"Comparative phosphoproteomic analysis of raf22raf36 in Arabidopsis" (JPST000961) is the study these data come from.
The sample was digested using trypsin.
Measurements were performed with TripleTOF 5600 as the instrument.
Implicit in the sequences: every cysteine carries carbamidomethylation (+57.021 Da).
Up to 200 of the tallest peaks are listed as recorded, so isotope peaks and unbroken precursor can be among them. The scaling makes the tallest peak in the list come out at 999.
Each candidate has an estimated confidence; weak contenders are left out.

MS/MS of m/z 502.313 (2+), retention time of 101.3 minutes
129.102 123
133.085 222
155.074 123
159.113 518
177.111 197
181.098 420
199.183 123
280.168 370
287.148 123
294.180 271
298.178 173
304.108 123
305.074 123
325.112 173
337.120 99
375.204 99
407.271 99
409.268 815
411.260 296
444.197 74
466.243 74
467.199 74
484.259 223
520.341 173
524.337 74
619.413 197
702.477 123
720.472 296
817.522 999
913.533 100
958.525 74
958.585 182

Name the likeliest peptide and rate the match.
  SVPTVIIFK [99%]

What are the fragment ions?
y2: 294.18
y3: 407.27
y4: 520.34
y5: 619.41
y6: 720.47
y7: 817.52
y7^2: 409.27
y1-H2O: 129.10
a2: 159.11
int. VPT-H2O: 280.17
int. VPT: 298.18
int. PTVI: 411.26

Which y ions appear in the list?
y2, y3, y4, y5, y6 and y7.

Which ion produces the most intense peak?
The signal at m/z 817.522 corresponds to y7, namely the last 7 residues (PTVIIFK), charge 1+.